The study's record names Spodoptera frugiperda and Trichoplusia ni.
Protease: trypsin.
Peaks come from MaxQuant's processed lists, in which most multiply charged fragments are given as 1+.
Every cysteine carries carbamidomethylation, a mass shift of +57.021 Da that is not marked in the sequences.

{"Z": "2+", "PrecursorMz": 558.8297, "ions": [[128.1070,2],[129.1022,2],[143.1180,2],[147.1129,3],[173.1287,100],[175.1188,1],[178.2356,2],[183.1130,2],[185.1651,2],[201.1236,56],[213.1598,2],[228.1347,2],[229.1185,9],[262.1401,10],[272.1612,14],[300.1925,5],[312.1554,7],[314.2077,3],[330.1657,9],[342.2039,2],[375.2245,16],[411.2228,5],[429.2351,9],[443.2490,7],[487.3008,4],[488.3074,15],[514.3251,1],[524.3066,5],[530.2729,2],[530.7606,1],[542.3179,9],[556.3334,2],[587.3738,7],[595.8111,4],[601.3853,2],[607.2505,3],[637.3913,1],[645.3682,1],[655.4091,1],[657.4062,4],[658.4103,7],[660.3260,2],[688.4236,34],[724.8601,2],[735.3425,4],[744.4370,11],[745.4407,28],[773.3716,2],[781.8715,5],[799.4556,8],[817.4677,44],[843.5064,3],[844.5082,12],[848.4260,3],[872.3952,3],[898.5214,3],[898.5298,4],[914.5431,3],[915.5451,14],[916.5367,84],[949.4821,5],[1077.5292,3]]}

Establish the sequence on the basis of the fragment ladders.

Precursor record: m/z 558.8297 | charge 2+ | neutral mass 1115.645 Da.

y ions read from the C-terminal end; the starting point is water plus a proton (19.018):
y1 147.1129: +128.0951 = K
y2 262.1401: +115.0272 = D
y3 375.2245: +113.0844 = L/I
y4 488.3074: +113.0829 = L/I
y5 587.3738: +99.0664 = V
y6 688.4236: +101.0498 = T
y7 817.4677: +129.0441 = E
y8 916.5367: +99.0690 = V
What remains between the final y ion and the whole peptide (MH+)? 200.12 = a gap consistent with L/I + S, or T + V

The b-ion series, read from the N-terminus, with a start of 1.007 (one proton):
b2 201.1236: +200.1163 = a gap consistent with L/I + S, or T + V
b3 300.1925: +99.0689 = V
b4 429.2351: +129.0426 = E

That gives [200.1163]VETVLLDK; these steps do not settle the rest. L stands for leucine or isoleucine, which have the same mass.

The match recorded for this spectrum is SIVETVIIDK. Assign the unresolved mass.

- SI: calculated 200.116, observed 200.1163
The whole peptide comes to 1115.644 Da, against 1115.645 measured.

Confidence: 99%
What each peak is: y1-H2O = 129.10, y1 = 147.11, a2 = 173.13, b2-H2O = 183.11, int IV-CO = 185.17, b2 = 201.12, int IV = 213.16, int VE = 229.12, y2 = 262.14, b3 = 300.19, int VET-H2O = 312.16, int TVI = 314.21, int VET = 330.17, int IVE = 342.20, y3 = 375.22, b4-H2O = 411.22, b4 = 429.24, int IVET = 443.25, y4 = 488.31, y5 = 587.37, y6 = 688.42, y7-H2O = 799.46, y7 = 817.47, y8-H2O = 898.52, y8 = 916.54